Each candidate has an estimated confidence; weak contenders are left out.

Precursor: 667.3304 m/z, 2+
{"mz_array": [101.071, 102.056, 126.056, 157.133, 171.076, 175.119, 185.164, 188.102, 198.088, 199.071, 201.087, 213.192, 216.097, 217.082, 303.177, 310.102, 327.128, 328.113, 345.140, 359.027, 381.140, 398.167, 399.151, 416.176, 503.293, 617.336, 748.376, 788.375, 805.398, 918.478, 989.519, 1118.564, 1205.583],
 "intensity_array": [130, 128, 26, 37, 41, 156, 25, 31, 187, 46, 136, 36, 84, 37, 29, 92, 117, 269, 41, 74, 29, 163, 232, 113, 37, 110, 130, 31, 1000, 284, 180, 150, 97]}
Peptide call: QSEAIGMNSIQR - 99%
PTMs: none | Molecular formula: C53H92N18O20S | Cleavages seen: 10 of 11 | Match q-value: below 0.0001 | Precursor neutral mass: 1332.646 Da | Residues the ladder does not order: S9-I10
Peak labels:
y1	175.119
y2	303.177
y4	503.293
y5	617.336
y6	748.376
y7	805.398
y8	918.478
y9	989.519
y10	1118.564
y11	1205.583
b2	216.097
b3	345.140
b4	416.176
y7-NH3	788.375
b2-H2O	198.088
b2-NH3	199.071
b3-H2O	327.128
b3-NH3	328.113
b4-H2O	398.167
b4-NH3	399.151
a1	101.071
a2	188.102
internal EA	201.087
internal SE	217.082
immonium E	102.056

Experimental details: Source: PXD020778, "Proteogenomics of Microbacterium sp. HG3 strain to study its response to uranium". The sample comes from Microbacterium sp. Sample conditions: strain: HG3. Protein digestion was performed with trypsin. Source instrument: Q Exactive HF.